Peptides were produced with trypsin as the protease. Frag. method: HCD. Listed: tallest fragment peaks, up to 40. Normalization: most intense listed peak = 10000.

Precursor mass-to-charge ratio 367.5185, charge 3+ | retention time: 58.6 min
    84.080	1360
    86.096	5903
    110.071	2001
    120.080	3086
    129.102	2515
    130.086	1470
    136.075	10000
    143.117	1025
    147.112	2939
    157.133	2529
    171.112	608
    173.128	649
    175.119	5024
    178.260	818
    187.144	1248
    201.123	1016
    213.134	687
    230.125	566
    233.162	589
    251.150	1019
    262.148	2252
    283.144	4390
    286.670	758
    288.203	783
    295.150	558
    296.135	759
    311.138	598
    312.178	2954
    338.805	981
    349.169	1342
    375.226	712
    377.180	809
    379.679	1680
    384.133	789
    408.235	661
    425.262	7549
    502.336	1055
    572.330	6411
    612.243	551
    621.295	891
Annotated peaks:
ion	m/z
immonium L/I	86.096
y1	147.112
a2	157.133
y1-H2O	129.102
immonium H	110.071
y6²⁺	379.679
y1-NH3	130.086
immonium K-NH3	84.080
y5	621.295
HMD internal	384.133
GTH internal	296.135
y3	375.226
Peptide call: ALGTHMDIDK (90%)
Modified residues: none; Calculated monoisotopic mass: 1099.5332 Da; Cleavages seen: 4 of 9; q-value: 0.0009; Order not fixed by the main ion series: A1-T4, M6-D7, I8-D9